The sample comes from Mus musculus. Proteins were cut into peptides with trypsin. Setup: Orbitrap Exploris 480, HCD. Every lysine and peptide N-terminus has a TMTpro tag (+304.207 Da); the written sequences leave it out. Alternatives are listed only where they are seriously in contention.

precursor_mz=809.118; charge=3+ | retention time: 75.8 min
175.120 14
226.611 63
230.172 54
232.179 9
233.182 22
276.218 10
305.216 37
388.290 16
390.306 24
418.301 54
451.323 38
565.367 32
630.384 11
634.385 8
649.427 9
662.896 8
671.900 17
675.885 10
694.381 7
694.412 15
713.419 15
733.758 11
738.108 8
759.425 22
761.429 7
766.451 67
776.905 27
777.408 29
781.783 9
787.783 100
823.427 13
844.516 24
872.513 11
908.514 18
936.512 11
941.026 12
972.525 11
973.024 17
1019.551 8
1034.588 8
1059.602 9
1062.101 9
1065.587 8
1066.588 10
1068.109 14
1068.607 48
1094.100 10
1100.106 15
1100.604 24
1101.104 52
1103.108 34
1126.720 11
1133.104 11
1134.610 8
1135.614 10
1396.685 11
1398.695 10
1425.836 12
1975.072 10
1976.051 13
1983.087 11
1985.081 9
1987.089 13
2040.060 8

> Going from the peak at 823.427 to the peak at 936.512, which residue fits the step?
The step is 113.085; leucine or isoleucine (L/I) has residue mass 113.084 and matches it.

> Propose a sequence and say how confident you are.
#1 LM(+15.99)EEIM(+15.99)SEKENK: high, 99%

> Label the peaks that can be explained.
precursor-64^3+ = 787.783 | b_1 = 418.301 | y_1 = 451.323 | whole tag = 305.216 | y_2 = 565.367 | a_1 = 390.306 | b_4-64 = 759.425 | a_5 = 908.514 | y_6^2+ = 671.900 | y_3 = 694.412 | b_4 = 823.427 | y_7-64 = 1425.836 | b_3-64 = 630.384 | b_5 = 936.512 | y_4 = 1126.720 | b_5-64 = 872.513 | b_6-64 = 1019.551 | y_6-18^2+ = 662.896 | b_3 = 694.381

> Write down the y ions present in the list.
y1, y2, y3, y4 and y6.